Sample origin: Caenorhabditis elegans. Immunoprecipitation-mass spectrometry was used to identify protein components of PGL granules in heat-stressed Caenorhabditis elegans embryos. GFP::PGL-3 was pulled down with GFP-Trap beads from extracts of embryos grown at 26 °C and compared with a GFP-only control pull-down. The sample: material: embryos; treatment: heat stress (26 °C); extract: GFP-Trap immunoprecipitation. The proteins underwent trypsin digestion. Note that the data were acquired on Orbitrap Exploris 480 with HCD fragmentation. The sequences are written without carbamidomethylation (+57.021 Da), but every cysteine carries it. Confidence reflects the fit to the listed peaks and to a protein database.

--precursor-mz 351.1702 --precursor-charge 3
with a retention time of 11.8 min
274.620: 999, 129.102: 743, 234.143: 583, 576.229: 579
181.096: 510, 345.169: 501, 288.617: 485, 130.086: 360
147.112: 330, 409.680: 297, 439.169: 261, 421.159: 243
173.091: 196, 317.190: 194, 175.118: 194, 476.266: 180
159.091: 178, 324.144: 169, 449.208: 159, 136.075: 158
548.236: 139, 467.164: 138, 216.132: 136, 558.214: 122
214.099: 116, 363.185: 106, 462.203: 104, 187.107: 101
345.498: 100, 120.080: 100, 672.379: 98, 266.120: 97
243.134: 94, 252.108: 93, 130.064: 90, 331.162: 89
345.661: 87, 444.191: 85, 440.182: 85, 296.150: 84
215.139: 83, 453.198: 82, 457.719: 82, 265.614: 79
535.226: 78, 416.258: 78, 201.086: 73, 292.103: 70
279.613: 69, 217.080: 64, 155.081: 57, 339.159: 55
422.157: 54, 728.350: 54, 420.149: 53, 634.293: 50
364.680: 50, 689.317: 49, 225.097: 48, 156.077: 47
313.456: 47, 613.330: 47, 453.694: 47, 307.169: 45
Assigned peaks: 129.102 y1-H2O | 130.086 y1-NH3 | 147.112 y1 | 159.091 W immonium | 173.091 y3-H2O++ | 215.139 internal-LE-CO | 216.132 y2-H2O | 217.080 internal-ES | 234.143 y2 | 243.134 internal-LE | 279.613 b4-H2O++ | 288.617 b4++ | 296.150 a2 | 307.169 y5++ | 324.144 b2 | 363.185 y3 | 364.680 y6++ | 409.680 b6++ | 421.159 b3-H2O | 439.169 b3 | 444.191 b7-H2O++ | 449.208 y7-NH3++ | 453.198 b7++ | 457.719 y7++ | 476.266 y4 | 548.236 a4 | 558.214 b4-H2O | 576.229 b4 | 613.330 y5 | 689.317 b5 | 728.350 y6
Ranking:
1. HWDHLESK (high, 99%)
Theoretical neutral mass: 1050.4883 Da | Error: +0.5 ppm | Share of listed intensity explained: 57% | Bond coverage: 7 of 7 | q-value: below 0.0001 | Observed mass: 1050.489 Da